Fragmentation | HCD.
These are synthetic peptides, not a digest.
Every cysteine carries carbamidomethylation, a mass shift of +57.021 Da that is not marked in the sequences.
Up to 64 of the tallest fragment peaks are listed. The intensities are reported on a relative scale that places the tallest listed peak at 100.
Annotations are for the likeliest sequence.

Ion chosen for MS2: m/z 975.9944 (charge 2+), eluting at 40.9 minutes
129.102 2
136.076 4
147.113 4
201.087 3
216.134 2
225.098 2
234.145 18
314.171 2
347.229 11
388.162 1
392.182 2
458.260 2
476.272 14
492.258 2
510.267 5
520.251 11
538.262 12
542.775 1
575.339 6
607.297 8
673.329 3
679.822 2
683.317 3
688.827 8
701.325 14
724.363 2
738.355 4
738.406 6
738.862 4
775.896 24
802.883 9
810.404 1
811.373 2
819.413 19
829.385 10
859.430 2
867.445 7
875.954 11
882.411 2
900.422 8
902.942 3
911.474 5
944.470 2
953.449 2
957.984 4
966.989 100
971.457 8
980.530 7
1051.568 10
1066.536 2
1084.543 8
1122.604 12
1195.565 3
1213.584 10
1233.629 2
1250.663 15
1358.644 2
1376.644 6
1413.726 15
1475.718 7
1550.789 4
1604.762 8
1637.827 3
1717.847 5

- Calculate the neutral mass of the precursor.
  A neutral mass of 1949.974 Da follows from (m/z − 1.00728) × 2.

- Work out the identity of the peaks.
  147.113 is y1; 234.145 is y2; 347.229 is y3; 476.272 is y4; 575.339 is y5; 738.406 is y6; 867.445 is y7; 980.530 is y8; 1051.568 is y9; 1122.604 is y10; 1250.663 is y11; 1413.726 is y12; 1550.789 is y13; 775.896 is y13++; 1637.827 is y14; 819.413 is y14++; 875.954 is y15++; 911.474 is y16++; 201.087 is b2; 314.171 is b3; 538.262 is b5; 701.325 is b6; 829.385 is b7; 900.422 is b8; 971.457 is b9; 1084.543 is b10; 542.775 is b10++; 1213.584 is b11; 607.297 is b11++; 1376.644 is b12; 688.827 is b12++; 1475.718 is b13; 738.355 is b13++; 1604.762 is b14; 802.883 is b14++; 1717.847 is b15; 859.430 is b15++; 902.942 is b16++; 129.102 is y1-H2O; 216.134 is y2-H2O; 458.260 is y4-H2O; 1233.629 is y11-NH3; 810.404 is y14-H2O++; 520.251 is b5-H2O; 683.317 is b6-H2O; 811.373 is b7-H2O; 882.411 is b8-H2O; 953.449 is b9-H2O; 1066.536 is b10-H2O; 1195.565 is b11-H2O; 1358.644 is b12-H2O; 679.822 is b12-H2O++; 510.267 is a5; 673.329 is a6; 966.989 is prec-H2O++; 225.098 is internal-SH; 388.162 is internal-SHY; 392.182 is internal-EYV; 136.076 is immonium Y; 738.862 is b13++ isotope

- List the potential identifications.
  EALSHYQAALEYVEISK, probability 99%

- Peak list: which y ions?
  y1, y2, y3, y4, y5, y6, y7, y8, y9, y10, y11, y12, y13, y14, y15 and y16.

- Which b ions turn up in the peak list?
  b2, b3, b5, b6, b7, b8, b9, b10, b11, b12, b13, b14, b15 and b16.